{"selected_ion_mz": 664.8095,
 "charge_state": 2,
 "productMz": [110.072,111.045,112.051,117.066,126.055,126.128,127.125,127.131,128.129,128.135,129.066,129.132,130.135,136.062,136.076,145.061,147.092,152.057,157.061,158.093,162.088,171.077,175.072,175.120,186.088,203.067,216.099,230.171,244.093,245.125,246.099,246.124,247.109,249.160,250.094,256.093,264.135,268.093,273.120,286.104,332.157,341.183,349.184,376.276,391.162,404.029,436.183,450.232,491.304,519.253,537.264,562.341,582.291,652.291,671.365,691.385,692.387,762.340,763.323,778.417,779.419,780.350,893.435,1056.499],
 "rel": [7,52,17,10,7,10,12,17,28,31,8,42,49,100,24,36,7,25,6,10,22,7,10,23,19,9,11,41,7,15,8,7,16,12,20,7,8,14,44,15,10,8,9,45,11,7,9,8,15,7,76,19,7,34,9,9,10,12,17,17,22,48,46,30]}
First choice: SGQYLQN[+0.9840]STSSR (0.99)
Mods: deamidation on N7 | Molecular formula: C53H85N17O23 | Calculated monoisotopic mass: 1327.6004 Da | Mass error: +3.0 ppm | Bonds covered: 9 of 11 | Species: Mus musculus | Measured neutral mass: 1327.604 Da
Assigned peaks: {"537.264": "y5", "780.350": "y7", "893.435": "y8", "273.120": "b3", "145.061": "b2", "652.291": "y6", "1056.499": "y9", "136.076": "immonium Y", "175.120": "y1", "763.323": "y7-NH3", "245.125": "a3", "762.340": "y7-H2O", "158.093": "y1-NH3", "117.066": "a2", "332.157": "y3-NH3", "436.183": "b4", "349.184": "y3", "450.232": "y4", "519.253": "y5-H2O", "256.093": "b3-NH3"}

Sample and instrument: The sample was taken from Mus musculus. The sample: strain: C57BL/6J; material: pancreatic islets.